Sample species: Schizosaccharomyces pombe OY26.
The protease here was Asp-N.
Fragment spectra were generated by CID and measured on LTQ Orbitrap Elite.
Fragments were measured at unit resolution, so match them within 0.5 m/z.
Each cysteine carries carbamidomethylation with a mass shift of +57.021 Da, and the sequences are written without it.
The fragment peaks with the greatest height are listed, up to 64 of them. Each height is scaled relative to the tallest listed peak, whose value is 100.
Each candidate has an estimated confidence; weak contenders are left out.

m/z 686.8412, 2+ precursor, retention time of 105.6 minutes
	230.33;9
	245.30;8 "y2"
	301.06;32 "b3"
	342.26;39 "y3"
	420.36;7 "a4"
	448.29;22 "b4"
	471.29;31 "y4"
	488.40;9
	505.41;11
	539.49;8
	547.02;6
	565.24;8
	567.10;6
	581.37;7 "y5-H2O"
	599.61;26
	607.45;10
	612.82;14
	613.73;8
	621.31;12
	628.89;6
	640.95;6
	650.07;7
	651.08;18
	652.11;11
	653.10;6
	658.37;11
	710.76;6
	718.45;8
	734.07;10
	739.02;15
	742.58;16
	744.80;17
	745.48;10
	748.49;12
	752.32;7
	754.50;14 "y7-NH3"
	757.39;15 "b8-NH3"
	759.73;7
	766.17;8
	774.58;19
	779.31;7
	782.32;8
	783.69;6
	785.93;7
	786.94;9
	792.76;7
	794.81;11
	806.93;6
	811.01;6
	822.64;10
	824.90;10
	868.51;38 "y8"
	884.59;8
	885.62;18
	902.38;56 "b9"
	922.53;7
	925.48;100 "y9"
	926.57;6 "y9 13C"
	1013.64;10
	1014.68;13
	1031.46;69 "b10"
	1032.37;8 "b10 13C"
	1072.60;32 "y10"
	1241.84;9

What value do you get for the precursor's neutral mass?
1371.668 Da, calculated as (m/z − 1.00728) × 2.

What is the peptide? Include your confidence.
#1 DNAFGPTAQEPLI: 99%

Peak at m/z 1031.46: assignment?
The ion b10 gives the peak at m/z 1031.46; it corresponds to the first 10 residues (DNAFGPTAQE), charge 1+.

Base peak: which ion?
The identity of the m/z 925.48 peak is y9: the last 9 residues (GPTAQEPLI), charge 1+.